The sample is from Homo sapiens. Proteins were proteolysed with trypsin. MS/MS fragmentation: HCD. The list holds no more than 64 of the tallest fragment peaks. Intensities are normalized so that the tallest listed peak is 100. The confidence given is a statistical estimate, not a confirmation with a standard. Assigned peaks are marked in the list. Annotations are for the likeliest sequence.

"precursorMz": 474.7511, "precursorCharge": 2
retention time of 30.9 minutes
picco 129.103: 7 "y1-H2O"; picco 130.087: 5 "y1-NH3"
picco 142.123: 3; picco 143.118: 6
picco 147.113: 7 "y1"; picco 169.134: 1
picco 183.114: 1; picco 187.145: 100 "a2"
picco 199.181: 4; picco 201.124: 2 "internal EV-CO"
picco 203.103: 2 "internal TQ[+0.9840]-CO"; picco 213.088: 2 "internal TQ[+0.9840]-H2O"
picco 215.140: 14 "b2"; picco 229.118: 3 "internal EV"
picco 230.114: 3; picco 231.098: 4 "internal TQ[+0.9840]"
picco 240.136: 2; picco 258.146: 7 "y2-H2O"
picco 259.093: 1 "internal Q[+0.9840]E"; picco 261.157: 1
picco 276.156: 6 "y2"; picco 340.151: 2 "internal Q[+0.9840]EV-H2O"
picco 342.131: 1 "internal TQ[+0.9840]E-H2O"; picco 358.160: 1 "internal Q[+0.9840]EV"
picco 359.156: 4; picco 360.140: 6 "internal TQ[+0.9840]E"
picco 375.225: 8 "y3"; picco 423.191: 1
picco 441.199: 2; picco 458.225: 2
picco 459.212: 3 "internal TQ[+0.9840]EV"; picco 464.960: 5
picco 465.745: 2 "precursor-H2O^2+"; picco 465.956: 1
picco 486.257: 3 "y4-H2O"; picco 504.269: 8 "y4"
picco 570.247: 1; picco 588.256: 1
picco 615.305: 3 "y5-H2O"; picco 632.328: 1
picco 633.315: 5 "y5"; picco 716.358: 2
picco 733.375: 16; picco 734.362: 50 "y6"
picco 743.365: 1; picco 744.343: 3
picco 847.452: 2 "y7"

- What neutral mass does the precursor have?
  With 1.00728 as the proton mass, (m/z − 1.00728) × 2 = 947.488 Da.

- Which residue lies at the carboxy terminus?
  Lysine, written K.

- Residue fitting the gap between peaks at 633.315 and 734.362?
  The spacing comes out at 101.047. That corresponds to threonine (T), residue mass 101.048.

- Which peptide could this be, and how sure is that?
  * TLTQ[+0.9840]EVEK: 0.99

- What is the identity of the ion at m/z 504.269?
  You are looking at y4 at m/z 504.269, which corresponds to the last 4 residues (EVEK), charge 1+.

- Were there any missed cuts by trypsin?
  No site was missed.